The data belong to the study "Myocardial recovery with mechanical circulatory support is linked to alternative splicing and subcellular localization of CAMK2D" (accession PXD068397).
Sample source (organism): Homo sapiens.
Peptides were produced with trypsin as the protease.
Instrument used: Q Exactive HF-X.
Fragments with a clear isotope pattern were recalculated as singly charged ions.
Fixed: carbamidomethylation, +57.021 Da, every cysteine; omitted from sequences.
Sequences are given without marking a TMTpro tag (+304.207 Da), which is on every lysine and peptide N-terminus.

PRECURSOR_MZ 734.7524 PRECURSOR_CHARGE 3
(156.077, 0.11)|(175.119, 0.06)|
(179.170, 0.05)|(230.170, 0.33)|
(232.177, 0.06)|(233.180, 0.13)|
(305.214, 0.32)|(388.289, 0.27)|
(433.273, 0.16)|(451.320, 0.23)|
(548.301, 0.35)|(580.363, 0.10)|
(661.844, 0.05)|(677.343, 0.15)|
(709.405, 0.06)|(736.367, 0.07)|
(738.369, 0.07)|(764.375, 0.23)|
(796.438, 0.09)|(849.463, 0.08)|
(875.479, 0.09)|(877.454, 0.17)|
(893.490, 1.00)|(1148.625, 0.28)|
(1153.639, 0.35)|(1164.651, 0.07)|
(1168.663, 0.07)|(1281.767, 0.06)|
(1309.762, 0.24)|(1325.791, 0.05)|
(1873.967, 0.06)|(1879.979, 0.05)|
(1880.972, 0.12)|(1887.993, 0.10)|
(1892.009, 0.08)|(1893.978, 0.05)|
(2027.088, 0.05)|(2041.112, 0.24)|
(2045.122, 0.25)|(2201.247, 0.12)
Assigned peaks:
451.320: y1 +K
580.363: y2 +E
709.405: y3 +E
796.438: y4 +S
893.490: y5 +P
1325.791: y6 +K
433.273: b1 +Q
548.301: b2 +D
677.343: b3 +E
764.375: b4 +S
877.454: b5 +L
1309.762: b6 +K
875.479: y5-18
849.463: a5
1281.767: a6
305.214: cleaved tag
Hits:
1. QDESLKPSEEK (prob. 99%)
Modified residues: only the fixed ones; Molecular formula: C77[13C]21H163N17[15N]6O32; Theoretical neutral mass: 2201.2361 Da; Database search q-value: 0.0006; Source protein: Titin (TTN, Q8WZ42); Location: 4249-4259; Species: Homo sapiens; Residues the ladder does not order: none